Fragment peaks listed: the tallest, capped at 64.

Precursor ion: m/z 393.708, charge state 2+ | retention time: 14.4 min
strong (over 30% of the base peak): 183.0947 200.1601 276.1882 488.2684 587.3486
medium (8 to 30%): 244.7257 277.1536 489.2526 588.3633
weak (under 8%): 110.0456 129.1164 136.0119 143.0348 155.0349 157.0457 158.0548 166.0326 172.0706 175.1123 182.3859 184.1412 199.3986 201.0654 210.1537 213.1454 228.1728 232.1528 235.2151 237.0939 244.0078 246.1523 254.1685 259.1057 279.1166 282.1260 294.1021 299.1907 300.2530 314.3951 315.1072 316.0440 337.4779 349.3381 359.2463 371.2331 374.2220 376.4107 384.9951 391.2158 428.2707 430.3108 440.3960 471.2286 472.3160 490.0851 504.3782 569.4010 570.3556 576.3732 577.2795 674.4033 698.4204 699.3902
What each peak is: 471.2286 y4-NH3
Best hit: AQVPDTR [60%]; or anything else [40%]
Observed mass: 785.401 Da

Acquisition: The sample: run type: standard. Which fragmentation method? HCD. Material: synthetic peptides.